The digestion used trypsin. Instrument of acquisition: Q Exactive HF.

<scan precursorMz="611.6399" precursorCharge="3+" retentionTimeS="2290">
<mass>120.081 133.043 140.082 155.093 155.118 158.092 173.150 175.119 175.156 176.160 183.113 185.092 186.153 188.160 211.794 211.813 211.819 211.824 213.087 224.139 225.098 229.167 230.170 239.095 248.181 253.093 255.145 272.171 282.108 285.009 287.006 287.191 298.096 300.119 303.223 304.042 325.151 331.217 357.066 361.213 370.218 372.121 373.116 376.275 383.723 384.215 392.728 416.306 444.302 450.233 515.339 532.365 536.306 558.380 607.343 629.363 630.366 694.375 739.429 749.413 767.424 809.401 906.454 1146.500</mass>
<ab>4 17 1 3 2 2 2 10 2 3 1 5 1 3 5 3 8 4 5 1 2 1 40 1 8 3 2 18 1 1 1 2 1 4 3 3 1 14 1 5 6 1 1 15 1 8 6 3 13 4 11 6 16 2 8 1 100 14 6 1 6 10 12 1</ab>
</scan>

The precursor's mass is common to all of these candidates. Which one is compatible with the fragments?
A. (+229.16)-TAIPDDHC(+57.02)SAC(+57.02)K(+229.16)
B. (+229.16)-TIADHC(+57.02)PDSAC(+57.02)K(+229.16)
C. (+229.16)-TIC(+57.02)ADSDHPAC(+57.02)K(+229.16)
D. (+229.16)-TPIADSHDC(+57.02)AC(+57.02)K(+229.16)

B, (+229.16)-TIADHC(+57.02)PDSAC(+57.02)K(+229.16).

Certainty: high, 99%
Fragment assignments: imm C(cam) 133.043, int PD-CO 185.092, int PD 213.087, int DH-CO 225.098, cleaved tag 230.170, int DH 253.093, int PDS-H2O 282.108, int HC(+57.02) 298.096, int PDS 300.119, a1 303.223, b1 331.217, int C(+57.02)PD 373.116, y1 376.275, b5^2 384.215, a2 416.306, b2 444.302, b3 515.339, y2 536.306, y3 607.343, b4 630.366, y4 694.375, a5 739.429, b5-H2O 749.413, b5 767.424, y5 809.401, y6 906.454